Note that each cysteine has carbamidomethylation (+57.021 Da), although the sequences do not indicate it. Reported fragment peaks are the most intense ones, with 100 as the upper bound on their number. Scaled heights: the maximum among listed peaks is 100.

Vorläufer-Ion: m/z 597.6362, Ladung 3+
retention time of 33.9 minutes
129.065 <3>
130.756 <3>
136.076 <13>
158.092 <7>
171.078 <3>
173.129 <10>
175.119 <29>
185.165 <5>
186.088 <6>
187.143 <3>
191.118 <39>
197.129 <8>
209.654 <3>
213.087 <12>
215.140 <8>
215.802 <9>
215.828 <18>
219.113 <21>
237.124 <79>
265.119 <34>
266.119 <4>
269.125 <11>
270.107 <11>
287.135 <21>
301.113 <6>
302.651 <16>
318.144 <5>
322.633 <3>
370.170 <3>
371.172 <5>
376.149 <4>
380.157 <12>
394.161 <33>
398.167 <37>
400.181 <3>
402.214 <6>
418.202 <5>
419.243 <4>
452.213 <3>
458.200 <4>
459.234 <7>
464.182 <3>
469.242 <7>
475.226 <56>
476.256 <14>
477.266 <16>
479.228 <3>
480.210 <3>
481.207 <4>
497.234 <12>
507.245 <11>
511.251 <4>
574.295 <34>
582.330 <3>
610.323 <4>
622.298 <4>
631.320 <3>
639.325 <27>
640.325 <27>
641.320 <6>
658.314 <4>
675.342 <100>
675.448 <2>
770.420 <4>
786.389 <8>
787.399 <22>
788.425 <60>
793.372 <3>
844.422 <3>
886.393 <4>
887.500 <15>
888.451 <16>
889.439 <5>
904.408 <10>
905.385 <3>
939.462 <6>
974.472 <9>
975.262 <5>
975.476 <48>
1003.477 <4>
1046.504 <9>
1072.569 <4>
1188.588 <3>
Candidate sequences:
#1 TYELPDGQVITVGNER, very high
Elemental formula: C77H123N21O28; Theoretical neutral mass: 1789.8846 Da; Precursor error: +1.2 ppm; Share of listed intensity explained: 63%; Cleavages seen: 11 of 15; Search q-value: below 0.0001; Measured neutral mass: 1789.887 Da
Explained peaks:
mz,ion
175.119,y1
418.202,y3
475.226,y4
574.295,y5
675.342,y6
788.425,y7
887.500,y8
1072.569,y10
265.119,b2
394.161,b3
507.245,b4
904.408,b8
1003.477,b9
158.092,y1-NH3
287.135,y2-NH3
458.200,y4-NH3
658.314,y6-NH3
770.420,y7-H2O
376.149,b3-H2O
886.393,b8-H2O
237.124,a2
975.476,a9
186.088,int GQ
187.143,int IT-CO
197.129,int IT-H2O
213.087,int PD
215.140,int IT
270.107,int PDG
301.113,int DGQ
398.167,int PDGQ
400.181,int DGQV
497.234,int PDGQV
610.323,int PDGQVI
136.076,immonium Y

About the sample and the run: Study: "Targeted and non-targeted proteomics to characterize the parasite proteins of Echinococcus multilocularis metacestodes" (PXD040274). The sample derives from Echinococcus multilocularis. Experimental condition: material: metacestode vesicle tissue; method: nanoLC C18, Q Exactive, data-dependent label-free. Protein digestion was performed with trypsin. Dissociation method: HCD.